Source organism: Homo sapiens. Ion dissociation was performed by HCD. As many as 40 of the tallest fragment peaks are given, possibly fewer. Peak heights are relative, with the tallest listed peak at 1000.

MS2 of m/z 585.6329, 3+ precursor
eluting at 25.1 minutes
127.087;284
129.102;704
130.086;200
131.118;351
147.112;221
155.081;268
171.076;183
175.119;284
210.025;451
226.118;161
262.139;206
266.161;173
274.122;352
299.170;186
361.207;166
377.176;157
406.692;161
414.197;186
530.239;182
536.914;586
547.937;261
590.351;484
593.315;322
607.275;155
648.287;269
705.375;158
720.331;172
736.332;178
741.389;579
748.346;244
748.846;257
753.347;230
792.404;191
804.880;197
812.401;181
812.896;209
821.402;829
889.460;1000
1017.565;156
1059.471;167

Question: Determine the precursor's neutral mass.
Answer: 1753.877 Da = 3 × (m/z − 1.00728).

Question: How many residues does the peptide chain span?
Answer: 15 residues in total.

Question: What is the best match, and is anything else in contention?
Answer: IC(cam)NVNHKPSN(deam)TKVDK (0.99)

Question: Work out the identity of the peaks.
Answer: y1-H2O (129.102) | y1-NH3 (130.086) | y1 (147.112) | y2 (262.139) | internal-HK (266.161) | b2 (274.122) | y3 (361.207) | y14(3+) (547.937) | y5 (590.351) | y6 (705.375) | b6-H2O (720.331) | y13(2+) (741.389) | y7 (792.404) | y14-H2O(2+) (812.401) | y14-NH3(2+) (812.896) | y14(2+) (821.402) | y8 (889.460) | y9 (1017.565)